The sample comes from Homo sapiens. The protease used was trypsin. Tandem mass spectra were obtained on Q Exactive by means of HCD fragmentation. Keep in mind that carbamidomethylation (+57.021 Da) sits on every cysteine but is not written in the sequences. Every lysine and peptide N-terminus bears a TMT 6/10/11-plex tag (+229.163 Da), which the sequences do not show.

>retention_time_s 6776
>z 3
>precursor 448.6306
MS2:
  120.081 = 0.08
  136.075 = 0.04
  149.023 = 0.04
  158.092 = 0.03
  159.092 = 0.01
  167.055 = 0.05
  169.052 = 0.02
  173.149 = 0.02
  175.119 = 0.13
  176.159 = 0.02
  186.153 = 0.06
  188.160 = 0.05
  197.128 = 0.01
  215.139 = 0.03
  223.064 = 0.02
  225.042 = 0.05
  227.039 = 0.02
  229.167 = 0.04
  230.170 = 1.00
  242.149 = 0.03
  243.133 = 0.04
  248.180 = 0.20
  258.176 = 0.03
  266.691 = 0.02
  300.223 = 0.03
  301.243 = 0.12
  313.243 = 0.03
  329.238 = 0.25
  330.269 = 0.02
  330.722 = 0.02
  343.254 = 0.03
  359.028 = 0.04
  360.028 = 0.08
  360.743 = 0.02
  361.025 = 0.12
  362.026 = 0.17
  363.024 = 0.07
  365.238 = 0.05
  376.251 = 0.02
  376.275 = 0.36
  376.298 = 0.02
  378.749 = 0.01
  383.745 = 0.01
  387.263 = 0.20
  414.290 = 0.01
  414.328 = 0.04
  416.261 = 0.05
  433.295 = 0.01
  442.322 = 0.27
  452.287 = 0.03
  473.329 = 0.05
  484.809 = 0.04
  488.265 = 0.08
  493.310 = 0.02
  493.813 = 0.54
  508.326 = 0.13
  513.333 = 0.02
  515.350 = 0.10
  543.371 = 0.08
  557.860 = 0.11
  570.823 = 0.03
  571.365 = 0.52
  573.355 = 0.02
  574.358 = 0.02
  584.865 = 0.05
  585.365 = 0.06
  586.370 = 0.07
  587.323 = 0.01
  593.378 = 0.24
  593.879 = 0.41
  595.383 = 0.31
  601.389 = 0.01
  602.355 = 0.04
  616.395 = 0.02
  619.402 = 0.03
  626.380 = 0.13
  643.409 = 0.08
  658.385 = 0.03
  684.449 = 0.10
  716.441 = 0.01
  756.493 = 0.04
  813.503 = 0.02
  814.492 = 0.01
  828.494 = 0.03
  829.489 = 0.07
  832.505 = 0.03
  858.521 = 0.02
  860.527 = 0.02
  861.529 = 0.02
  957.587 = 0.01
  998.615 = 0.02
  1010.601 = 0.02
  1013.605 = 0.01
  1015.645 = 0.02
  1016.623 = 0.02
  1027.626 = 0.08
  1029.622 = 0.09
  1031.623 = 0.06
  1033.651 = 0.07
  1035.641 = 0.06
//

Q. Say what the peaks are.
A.
376.275 → y1
266.691 → y2²⁺
330.722 → y3²⁺
387.263 → y4²⁺
1015.645 → y6
508.326 → y6²⁺
329.238 → b1
442.322 → b2
571.365 → b3
684.449 → b4
484.809 → b6²⁺
515.350 → y2-NH3
258.176 → y2-NH3²⁺
643.409 → y3-NH3
756.493 → y4-NH3
378.749 → y4-NH3²⁺
998.615 → y6-NH3
301.243 → a1
414.328 → a2
543.371 → a3
230.170 → tag ion

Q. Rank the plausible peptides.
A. VLELQRK
ID confidence: confident, 99%

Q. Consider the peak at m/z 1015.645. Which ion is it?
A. The signal at m/z 1015.645 corresponds to y6, namely the last 6 residues (LELQRK), charge 1+.

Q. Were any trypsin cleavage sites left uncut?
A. Yes: after R6 (1 in all).